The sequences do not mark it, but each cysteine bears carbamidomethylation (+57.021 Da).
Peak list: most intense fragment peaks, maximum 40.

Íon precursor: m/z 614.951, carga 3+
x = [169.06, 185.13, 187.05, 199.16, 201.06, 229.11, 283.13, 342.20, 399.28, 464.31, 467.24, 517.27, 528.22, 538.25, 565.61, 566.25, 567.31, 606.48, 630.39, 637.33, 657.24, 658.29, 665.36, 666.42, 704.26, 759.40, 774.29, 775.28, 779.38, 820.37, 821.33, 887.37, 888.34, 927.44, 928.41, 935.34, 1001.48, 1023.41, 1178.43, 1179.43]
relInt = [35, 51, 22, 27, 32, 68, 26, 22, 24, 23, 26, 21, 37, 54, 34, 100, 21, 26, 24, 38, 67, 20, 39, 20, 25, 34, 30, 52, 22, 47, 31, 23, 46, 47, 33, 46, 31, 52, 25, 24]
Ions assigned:
y1 +R(+10.01) 185.13
y3 +VD 399.28
y4 +E 528.22
y5 +E 657.24
y6 +Y 820.37
y7 +D 935.34
y10 +GGE 1178.43
b4 467.24
b5 +V 566.25
b6 +V 665.36
b8 +GG 779.38
b10 +ED 1023.41
y2-NH3 283.13
y11-H2O^2 630.39
b7-H2O 704.26
b5 iso1 567.31
b6 iso1 666.42
y6 iso1 821.33
y10 iso1 1179.43
Peptide call: R(+10.01)NEGVVGGEDYEEVDR(+10.01)
Posterior probability: 99%
PTMs: a heavy SILAC label on R1 and a heavy SILAC label on R16
Calculated monoisotopic mass: 1841.8295 Da
Explained intensity: 50%
Cleavages seen: 10 of 15
Protein: E3 ubiquitin-protein ligase ZNF598 (ZNF598, Q86UK7)
Protein positions: 296-311
Observed mass: 1841.831 Da
Order taken from the database: R1-G4, V14-D15

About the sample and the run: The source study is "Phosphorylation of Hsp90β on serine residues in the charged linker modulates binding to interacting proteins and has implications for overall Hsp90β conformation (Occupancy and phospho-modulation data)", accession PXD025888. Sampled organism(s): Homo sapiens. Spectra were acquired on Orbitrap Fusion. Fragments were measured at unit resolution, so match them within 0.5 m/z.